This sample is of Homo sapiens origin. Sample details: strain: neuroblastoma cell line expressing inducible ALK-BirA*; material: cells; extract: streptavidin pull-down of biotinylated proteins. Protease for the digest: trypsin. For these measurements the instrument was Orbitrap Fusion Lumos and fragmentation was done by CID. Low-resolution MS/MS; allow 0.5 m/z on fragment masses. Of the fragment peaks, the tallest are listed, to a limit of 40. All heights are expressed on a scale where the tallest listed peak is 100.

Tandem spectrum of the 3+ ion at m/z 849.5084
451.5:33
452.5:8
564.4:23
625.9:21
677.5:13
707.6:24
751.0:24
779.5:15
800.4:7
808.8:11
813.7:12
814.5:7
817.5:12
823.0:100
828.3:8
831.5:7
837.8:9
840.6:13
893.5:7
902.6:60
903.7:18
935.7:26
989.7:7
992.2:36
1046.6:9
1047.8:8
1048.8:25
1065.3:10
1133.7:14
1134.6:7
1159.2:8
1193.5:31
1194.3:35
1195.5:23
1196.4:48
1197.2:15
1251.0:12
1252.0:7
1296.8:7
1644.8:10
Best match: [+304.2071]-K[+304.2071]QISGQYSGSPQLLK[+304.2071]
Confidence: confident, 99%
Modifications: a TMTpro tag on the N-terminus, a TMTpro tag on K1 and a TMTpro tag on K15 | Precursor mass error: -0.6 ppm | Intensity explained: 63% | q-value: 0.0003 | Source protein: Dedicator of cytokinesis protein 7 (DOCK7, Q96N67) | Location: 21-35 | Neutral mass: 2545.503 Da
Peak annotations:
451.5:33 [y1]
452.5:8 [y1 iso1]
564.4:23 [y2]
625.9:21 [b6++]
677.5:13 [y3]
707.6:24 [b7++]
751.0:24 [b8++]
779.5:15 [b9++]
800.4:7 [n/a]
808.8:11 [n/a]
813.7:12 [n/a]
814.5:7 [n/a]
817.5:12 [n/a]
823.0:100 [b10++]
828.3:8 [n/a]
831.5:7 [n/a]
837.8:9 [n/a]
840.6:13 [n/a]
893.5:7 [n/a]
902.6:60 [y5]
903.7:18 [y5 iso1]
935.7:26 [b12++]
989.7:7 [y6]
992.2:36 [b13++]
1046.6:9 [y7]
1047.8:8 [y7 iso1]
1048.8:25 [b14++]
1065.3:10 [n/a]
1133.7:14 [y8]
1134.6:7 [y8 iso1]
1159.2:8 [n/a]
1193.5:31 [n/a]
1194.3:35 [n/a]
1195.5:23 [n/a]
1196.4:48 [n/a]
1197.2:15 [n/a]
1251.0:12 [n/a]
1252.0:7 [n/a]
1296.8:7 [y9]
1644.8:10 [b10]